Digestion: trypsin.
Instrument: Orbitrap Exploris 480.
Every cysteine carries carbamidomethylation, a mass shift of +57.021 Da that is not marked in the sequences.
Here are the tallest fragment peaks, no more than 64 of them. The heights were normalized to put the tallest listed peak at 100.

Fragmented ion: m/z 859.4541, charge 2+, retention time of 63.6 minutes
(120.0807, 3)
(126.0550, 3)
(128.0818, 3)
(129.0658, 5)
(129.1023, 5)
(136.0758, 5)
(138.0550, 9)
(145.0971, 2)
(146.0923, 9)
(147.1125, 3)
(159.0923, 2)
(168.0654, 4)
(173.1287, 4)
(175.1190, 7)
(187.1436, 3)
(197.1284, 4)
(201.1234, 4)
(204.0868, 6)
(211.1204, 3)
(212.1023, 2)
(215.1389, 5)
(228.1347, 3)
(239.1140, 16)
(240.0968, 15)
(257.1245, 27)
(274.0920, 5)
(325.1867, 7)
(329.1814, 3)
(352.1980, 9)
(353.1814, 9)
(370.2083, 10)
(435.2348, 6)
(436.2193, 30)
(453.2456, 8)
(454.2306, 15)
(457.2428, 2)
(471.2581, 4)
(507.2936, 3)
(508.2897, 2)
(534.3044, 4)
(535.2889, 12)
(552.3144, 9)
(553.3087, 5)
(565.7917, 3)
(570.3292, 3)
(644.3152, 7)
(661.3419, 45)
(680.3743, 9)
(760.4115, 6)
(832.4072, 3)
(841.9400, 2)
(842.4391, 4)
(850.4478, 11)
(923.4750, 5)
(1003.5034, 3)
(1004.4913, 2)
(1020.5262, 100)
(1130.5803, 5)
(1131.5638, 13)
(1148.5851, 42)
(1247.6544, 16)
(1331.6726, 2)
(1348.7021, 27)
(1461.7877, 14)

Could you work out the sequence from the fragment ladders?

Precursor neutral mass is 1716.894 Da (m/z 859.4541, charge state 2+).

In the y series, reading runs from the C-terminus and begins at water plus a proton (19.018):
y1 175.1190: +156.1012 = R
y 661.3419: +486.2229 = residues left unassigned
y 760.4115: +99.0696 = V
y 923.4750: +163.0635 = Y
y 1020.5262: +97.0512 = P
y 1148.5851: +128.0589 = Q
y 1247.6544: +99.0693 = V
y 1348.7021: +101.0477 = T
y 1461.7877: +113.0856 = L/I
MH+ minus the last y ion: 256.11 = maybe Q + Q

b series from the N-terminal end, starting value H+ (1.007):
b2 257.1245: +256.1172 = maybe Q + Q
b3 370.2083: +113.0838 = L/I
b4 471.2581: +101.0498 = T
b5 570.3292: +99.0711 = V

The steps fix [256.1172]LTVQPYV[486.2229]R, where a mass stands for residues that they leave open. Any L could be I.

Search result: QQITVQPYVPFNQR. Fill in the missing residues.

256.1172: QQ, 256.117 by calculation
486.2229: PFNQ, 486.223 by calculation
Total: 1716.895 Da calculated, 1716.894 Da from the precursor.

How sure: 0.99
Annotation: imm. F (120.0807); imm. Y (136.0758); internal-TV-CO (173.1287); y1 (175.1190); internal-IT-CO (187.1436); internal-VP (197.1284); internal-TV (201.1234); internal-IT (215.1389); internal-VQ (228.1347); b2-H2O (239.1140); b2-NH3 (240.0968); b2 (257.1245); internal-VQP (325.1867); internal-TVQ (329.1814); b3-H2O (352.1980); b3-NH3 (353.1814); b3 (370.2083); b4-H2O (453.2456); b4-NH3 (454.2306); internal-PYVP (457.2428); b4 (471.2581); b5-H2O (552.3144); b5 (570.3292); y5-NH3 (644.3152); y5 (661.3419); b6-H2O (680.3743); y6 (760.4115); prec-H2O^2 (850.4478); y7 (923.4750); y8-NH3 (1003.5034); y8 (1020.5262); y9-NH3 (1131.5638); y9 (1148.5851); y10 (1247.6544); y11-NH3 (1331.6726); y11 (1348.7021); y12 (1461.7877)